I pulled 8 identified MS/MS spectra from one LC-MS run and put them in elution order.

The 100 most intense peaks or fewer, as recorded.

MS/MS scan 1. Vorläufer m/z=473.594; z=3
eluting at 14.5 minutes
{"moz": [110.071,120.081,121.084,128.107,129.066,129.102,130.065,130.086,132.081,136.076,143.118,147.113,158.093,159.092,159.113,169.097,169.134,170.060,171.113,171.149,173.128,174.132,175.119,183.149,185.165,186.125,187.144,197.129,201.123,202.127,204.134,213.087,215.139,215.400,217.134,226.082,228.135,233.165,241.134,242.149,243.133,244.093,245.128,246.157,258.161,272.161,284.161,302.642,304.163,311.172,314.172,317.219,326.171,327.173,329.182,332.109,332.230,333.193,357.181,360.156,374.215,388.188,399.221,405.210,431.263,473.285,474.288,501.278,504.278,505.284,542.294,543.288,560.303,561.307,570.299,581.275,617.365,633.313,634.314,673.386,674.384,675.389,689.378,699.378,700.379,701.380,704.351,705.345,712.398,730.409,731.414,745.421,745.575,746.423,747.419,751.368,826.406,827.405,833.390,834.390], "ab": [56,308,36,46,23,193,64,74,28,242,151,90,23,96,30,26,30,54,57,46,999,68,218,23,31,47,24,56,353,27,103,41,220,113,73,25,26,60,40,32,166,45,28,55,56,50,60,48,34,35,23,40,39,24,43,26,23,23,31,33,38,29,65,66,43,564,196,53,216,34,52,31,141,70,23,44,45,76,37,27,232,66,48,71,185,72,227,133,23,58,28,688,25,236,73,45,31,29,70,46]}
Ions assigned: 147.113 [y1], 204.134 [y2], 317.219 [y3], 159.113 [y3^2+], 431.263 [y4], 560.303 [y5], 673.386 [y6], 730.409 [y7], 158.093 [b2^2+], 501.278 [b4], 129.102 [y1-H2O], 130.086 [y1-NH3], 186.125 [y2-H2O], 542.294 [y5-H2O], 712.398 [y7-H2O], 570.299 [b5-H2O], 473.285 [a4], 159.092 [imm(W)], 474.288 [a4 isotope], 561.307 [y5 isotope], 731.414 [y7 isotope]
Call: KWVSSTGIENIGK (confidence 0.90)
Calculated monoisotopic mass: 1417.7565 Da
Source protein: Ribulose bisphosphate carboxylase/oxygenase activase, chloroplastic (LOC100836073, I1IJ15)
Precursor neutral mass: 1417.760 Da

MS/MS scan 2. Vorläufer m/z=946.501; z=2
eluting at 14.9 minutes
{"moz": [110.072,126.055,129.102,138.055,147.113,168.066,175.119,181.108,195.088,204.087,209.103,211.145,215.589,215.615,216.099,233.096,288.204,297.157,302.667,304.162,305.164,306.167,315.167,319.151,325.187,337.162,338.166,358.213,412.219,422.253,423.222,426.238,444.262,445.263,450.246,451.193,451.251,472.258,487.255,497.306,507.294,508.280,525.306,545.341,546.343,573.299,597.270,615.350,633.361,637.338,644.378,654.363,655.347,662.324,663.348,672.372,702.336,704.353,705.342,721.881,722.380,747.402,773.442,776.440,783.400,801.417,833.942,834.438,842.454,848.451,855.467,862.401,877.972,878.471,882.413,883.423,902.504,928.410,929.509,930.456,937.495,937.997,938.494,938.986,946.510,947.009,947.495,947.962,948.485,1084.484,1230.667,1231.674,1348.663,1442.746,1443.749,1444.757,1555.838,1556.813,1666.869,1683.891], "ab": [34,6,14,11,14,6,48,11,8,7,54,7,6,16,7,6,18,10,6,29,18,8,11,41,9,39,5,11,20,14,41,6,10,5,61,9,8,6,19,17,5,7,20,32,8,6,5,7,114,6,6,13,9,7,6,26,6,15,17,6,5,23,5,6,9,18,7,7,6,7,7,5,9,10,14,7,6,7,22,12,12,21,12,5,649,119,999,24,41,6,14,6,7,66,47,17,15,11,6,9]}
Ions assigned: 175.119 [y1], 288.204 [y2], 545.341 [y4], 773.442 [y6], 902.504 [y7], 1230.667 [y10], 1442.746 [y12], 721.881 [y12^2+], 1555.838 [y13], 1683.891 [y14], 842.454 [y14^2+], 877.972 [y15^2+], 209.103 [b2], 337.162 [b3], 450.246 [b4], 662.324 [b6], 862.401 [b8], 507.294 [y8-NH3^2+], 1666.869 [y14-NH3], 833.942 [y14-NH3^2+], 319.151 [b3-H2O], 181.108 [a2], 422.253 [a4], 937.495 [prec-H2O^2+], 937.997 [prec-NH3^2+], 110.072 [imm(H)], 338.166 [b3 isotope], 451.251 [b4 isotope], 546.343 [y4 isotope], 722.380 [y12^2+ isotope], 834.438 [y14-NH3^2+ isotope], 878.471 [y15^2+ isotope], 938.494 [prec-NH3^2+ isotope], 1231.674 [y10 isotope], 1443.749 [y12 isotope], 1444.757 [y12 2nd isotope]
Call: HAQLPDEAKELDKELR (confidence 0.99)
Calculated monoisotopic mass: 1890.9799 Da
Precursor neutral mass: 1890.987 Da

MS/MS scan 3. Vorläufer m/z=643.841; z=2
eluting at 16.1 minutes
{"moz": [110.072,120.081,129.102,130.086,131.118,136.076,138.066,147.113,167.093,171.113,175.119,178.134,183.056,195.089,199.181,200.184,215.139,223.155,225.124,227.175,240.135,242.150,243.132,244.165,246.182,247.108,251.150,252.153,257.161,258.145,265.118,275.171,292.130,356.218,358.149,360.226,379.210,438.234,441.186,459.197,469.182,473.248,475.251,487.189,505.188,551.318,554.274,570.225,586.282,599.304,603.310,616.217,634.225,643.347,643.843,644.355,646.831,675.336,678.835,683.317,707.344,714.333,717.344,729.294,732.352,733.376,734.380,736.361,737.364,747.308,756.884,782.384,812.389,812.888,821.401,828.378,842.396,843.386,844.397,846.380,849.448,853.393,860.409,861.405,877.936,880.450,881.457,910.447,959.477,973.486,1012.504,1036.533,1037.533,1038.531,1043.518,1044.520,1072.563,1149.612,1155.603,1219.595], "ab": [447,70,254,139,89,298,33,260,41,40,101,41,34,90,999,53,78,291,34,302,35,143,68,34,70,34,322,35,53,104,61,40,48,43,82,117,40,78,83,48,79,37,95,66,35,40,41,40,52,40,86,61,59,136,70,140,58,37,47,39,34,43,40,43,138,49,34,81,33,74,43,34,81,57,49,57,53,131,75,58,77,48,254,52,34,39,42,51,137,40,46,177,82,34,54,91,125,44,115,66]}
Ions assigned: 147.113 [y1], 275.171 [y2], 438.234 [y3], 551.318 [y4], 1036.533 [y9], 1149.612 [y10], 251.150 [b2], 379.210 [b4], 736.361 [b7], 849.448 [b8], 1012.504 [b9], 129.102 [y1-H2O], 130.086 [y1-NH3], 257.161 [y2-H2O], 258.145 [y2-NH3], 223.155 [a2], 643.843 [prec^2+], 242.150 [int LGA], 110.072 [imm(H)], 136.076 [imm(Y)], 252.153 [b2 isotope], 737.364 [b7 isotope], 1037.533 [y9 isotope], 1038.531 [y9 2nd isotope]
Call: HLGALEDIYQK (confidence 0.99)
Calculated monoisotopic mass: 1285.6667 Da
Source protein: 4-alpha-glucanotransferase (LOC100839794, A0A0Q3GVX8)
Precursor neutral mass: 1285.667 Da
Further peaks fit a co-eluting peptide: LLEYGHM[Oxidation]LVQEQDNVK, charge 3, m/z 644.66; its peaks: 227.175 [b2], 246.182 [y2], 356.218 [b3], 360.226 [y3], 475.251 [y4], 603.310 [y5], 732.352 [y6], 860.409 [y7], 959.477 [y8], 973.486 [b8], 1072.563 [y9], 1219.595 [y10]

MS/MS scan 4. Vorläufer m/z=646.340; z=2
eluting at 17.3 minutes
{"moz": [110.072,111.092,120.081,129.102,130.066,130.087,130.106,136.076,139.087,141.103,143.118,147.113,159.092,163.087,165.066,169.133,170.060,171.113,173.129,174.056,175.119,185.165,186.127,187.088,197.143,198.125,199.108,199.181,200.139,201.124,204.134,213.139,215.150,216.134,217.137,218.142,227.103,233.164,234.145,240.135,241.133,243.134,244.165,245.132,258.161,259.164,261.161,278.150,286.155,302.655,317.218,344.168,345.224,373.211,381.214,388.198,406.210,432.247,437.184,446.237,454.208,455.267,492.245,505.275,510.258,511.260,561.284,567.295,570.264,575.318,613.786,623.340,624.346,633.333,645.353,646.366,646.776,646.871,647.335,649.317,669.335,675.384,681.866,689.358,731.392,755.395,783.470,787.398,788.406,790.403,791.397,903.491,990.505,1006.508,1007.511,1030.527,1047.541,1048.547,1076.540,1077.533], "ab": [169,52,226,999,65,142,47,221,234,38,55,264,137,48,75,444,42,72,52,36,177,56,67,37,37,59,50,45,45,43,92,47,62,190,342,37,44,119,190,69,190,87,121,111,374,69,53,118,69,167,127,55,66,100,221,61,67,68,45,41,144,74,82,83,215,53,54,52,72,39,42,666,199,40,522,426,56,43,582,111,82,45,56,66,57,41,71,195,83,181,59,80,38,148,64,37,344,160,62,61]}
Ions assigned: 175.119 [y1], 345.224 [y3], 575.318 [y5], 689.358 [y6], 790.403 [y7], 903.491 [y8], 1047.541 [y10], 245.132 [b2], 1030.527 [y10-NH3], 217.137 [a2], 218.142 [a2 isotope], 1048.547 [y10 isotope]
Call: LMGSLTNTEGLR (confidence 0.90)
Calculated monoisotopic mass: 1290.6602 Da
Source protein: 6,7-dimethyl-8-ribityllumazine synthase (LOC100829053, I1GP05)
Precursor neutral mass: 1290.665 Da

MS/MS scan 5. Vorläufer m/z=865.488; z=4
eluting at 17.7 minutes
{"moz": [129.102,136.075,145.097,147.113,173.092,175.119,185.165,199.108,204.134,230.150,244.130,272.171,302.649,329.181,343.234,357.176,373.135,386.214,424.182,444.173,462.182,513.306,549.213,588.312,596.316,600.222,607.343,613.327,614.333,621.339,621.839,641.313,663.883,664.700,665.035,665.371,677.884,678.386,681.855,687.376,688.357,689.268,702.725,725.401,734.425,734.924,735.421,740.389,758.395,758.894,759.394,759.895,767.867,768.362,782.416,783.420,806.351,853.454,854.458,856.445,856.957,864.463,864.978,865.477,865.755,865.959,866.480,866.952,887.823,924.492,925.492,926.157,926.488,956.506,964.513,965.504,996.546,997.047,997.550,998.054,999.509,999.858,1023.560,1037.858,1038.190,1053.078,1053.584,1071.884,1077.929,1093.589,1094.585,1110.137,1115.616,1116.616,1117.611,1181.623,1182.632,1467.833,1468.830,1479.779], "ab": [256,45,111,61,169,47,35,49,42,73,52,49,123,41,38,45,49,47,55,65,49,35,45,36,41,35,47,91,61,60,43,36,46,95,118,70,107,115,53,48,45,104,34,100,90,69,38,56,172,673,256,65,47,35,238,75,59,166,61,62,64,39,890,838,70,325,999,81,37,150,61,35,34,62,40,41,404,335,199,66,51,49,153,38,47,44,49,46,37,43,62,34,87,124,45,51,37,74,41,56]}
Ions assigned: 175.119 [y1], 588.312 [y6], 687.376 [y7], 1479.779 [y15], 740.389 [y15^2+], 996.546 [y20^2+], 664.700 [y20^3+], 1053.078 [y21^2+], 230.150 [b2], 343.234 [b3], 688.357 [b6], 621.339 [b12^2+], 677.884 [b13^2+], 1467.833 [b14], 734.425 [b14^2+], 357.176 [int AVGE], 513.306 [int PTSVK], 621.839 [b12^2+ isotope], 665.035 [y20^3+ isotope], 665.371 [y20^3+ 2nd isotope], 678.386 [b13^2+ isotope], 734.924 [b14^2+ isotope], 735.421 [b14^2+ 2nd isotope], 997.047 [y20^2+ isotope], 997.550 [y20^2+ 2nd isotope], 998.054 [y20^2+ 3rd isotope], 1053.584 [y21^2+ isotope], 1468.830 [b14 isotope]
Call: TKISEEKTPGGILLPTSVKPKPQGGEVVAVGEGR (confidence 0.90)
Calculated monoisotopic mass: 3457.9144 Da
Source protein: 20 kDa chaperonin, chloroplastic (LOC100829435, I1IQF4)
Precursor neutral mass: 3457.923 Da

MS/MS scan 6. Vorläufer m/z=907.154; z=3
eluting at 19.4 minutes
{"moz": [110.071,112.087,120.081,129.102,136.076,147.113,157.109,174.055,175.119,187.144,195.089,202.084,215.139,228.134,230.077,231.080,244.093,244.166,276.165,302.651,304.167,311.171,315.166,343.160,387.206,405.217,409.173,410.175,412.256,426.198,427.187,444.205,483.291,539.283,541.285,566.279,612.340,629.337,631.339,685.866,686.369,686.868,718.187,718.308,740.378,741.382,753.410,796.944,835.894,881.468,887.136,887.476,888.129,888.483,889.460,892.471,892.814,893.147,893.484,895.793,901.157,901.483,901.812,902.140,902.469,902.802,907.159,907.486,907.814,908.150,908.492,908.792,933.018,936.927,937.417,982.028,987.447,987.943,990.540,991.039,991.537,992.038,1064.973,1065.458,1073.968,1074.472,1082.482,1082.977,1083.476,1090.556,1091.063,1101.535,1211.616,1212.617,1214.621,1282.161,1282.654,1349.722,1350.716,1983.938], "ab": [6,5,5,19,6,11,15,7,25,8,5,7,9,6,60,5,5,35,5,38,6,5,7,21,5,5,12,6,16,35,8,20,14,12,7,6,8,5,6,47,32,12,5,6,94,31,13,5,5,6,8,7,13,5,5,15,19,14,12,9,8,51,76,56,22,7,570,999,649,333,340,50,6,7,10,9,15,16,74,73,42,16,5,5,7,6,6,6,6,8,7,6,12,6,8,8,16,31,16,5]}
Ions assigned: 175.119 [y1], 276.165 [y2], 541.285 [y4], 740.378 [y6], 1101.535 [y9], 1214.621 [y10], 685.866 [y11^2+], 1282.161 [y24^2+], 1349.722 [b14], 753.410 [b15^2+], 933.018 [b18^2+], 990.540 [b19^2+], 157.109 [y1-H2O], 982.028 [b19-NH3^2+], 901.157 [prec-H2O^3+], 901.483 [prec-NH3^3+], 311.171 [int GPVG], 110.071 [imm(H)], 112.087 [imm(R-NH3)], 120.081 [imm(F)], 686.369 [y11^2+ isotope], 686.868 [y11^2+ 2nd isotope], 741.382 [y6 isotope], 901.812 [prec-NH3^3+ isotope], 902.140 [prec-NH3^3+ 2nd isotope], 902.469 [prec-NH3^3+ 3rd isotope], 991.039 [b19^2+ isotope], 991.537 [b19^2+ 2nd isotope], 992.038 [b19^2+ 3rd isotope], 1282.654 [y24^2+ isotope], 1350.716 [b14 isotope]
Call: RGPVGNVGVTVTPDRLVFDAQHQTR (confidence 0.90)
Calculated monoisotopic mass: 2718.4314 Da
Source protein: Subtilisin-like protease (BRADI_2g51440v3, A0A0Q3N0I0)
Precursor neutral mass: 2718.440 Da

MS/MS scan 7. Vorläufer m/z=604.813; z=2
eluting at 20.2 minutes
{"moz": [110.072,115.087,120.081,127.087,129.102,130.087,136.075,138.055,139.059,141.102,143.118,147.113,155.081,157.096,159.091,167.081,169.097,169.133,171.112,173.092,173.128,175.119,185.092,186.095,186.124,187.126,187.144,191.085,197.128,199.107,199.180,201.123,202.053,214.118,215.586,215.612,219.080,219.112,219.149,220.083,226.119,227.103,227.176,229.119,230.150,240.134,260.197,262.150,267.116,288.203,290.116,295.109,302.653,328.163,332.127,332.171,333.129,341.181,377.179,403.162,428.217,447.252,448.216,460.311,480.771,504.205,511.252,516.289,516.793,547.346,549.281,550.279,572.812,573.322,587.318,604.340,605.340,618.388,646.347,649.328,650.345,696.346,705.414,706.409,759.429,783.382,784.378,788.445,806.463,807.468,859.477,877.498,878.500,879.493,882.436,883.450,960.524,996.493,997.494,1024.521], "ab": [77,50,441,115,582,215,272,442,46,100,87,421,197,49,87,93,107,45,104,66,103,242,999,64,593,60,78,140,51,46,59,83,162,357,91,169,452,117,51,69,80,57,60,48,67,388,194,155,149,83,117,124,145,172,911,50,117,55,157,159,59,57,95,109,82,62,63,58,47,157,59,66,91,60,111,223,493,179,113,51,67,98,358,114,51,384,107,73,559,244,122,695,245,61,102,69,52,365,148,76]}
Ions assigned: 147.113 [y1], 260.197 [y2], 460.311 [y4], 547.346 [y5], 618.388 [y6], 705.414 [y7], 806.463 [y8], 877.498 [y9], 1024.521 [y10], 185.092 [b2], 332.127 [b3], 403.162 [b4], 504.205 [b5], 129.102 [y1-H2O], 130.087 [y1-NH3], 788.445 [y8-H2O], 859.477 [y9-H2O], 167.081 [b2-H2O], 157.096 [a2], 572.812 [prec-CH4SO^2+], 290.116 [int AM[Oxidation]A], 186.095 [b2 isotope], 333.129 [b3 isotope], 807.468 [y8 isotope], 878.500 [y9 isotope]
Call: [Acetyl]-AAM[Oxidation]ATSASSLLK (confidence 0.99)
Calculated monoisotopic mass: 1207.6118 Da
Source protein: Thiamine thiazole synthase, chloroplastic (LOC100841709, I1GTU4)
Precursor neutral mass: 1207.611 Da

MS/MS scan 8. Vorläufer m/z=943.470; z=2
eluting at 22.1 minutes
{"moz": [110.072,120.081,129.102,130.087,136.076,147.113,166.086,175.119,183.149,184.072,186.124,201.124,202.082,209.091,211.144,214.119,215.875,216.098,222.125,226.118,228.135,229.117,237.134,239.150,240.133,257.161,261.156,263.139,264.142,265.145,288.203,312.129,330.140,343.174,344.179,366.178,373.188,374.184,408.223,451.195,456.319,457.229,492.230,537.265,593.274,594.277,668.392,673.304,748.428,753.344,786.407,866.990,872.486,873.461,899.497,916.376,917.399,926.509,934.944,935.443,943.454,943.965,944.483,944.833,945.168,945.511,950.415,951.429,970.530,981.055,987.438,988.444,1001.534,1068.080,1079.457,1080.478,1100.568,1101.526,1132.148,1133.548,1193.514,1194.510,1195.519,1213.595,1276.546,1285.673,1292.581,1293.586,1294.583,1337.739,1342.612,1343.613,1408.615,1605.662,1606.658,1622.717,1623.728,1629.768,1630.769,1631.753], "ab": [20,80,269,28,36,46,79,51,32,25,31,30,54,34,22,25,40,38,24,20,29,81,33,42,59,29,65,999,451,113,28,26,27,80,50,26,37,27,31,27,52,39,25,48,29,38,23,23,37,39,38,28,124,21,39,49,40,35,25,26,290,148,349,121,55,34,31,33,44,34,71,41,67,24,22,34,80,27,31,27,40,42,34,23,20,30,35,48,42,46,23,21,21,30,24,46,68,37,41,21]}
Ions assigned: 147.113 [y1], 261.156 [y2], 408.223 [y3], 537.265 [y4], 753.344 [y6], 987.438 [y8], 1213.595 [y10], 1629.768 [y14], 257.161 [b2], 673.304 [b6], 786.407 [b7], 899.497 [b8], 970.530 [b9], 129.102 [y1-H2O], 130.087 [y1-NH3], 239.150 [b2-H2O], 240.133 [b2-NH3], 934.944 [prec-NH3^2+], 120.081 [imm(F)], 136.076 [imm(Y)], 935.443 [prec-NH3^2+ isotope], 988.444 [y8 isotope], 1630.769 [y14 isotope]
Call: KQSAEELLAYTDEFNK (confidence 0.99)
Calculated monoisotopic mass: 1884.9105 Da
Source protein: GST N-terminal domain-containing protein (LOC100842990, I1H6R7)
Precursor neutral mass: 1884.925 Da

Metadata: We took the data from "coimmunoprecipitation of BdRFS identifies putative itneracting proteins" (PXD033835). Sampled organism(s): Brachypodium distachyon. Sample details: material: leaf; health: healthy; extract: co-immunoprecipitation eluate, in-gel trypsin digest. Proteolysis was carried out with trypsin. Which instrument and fragmentation? Q Exactive HF and HCD.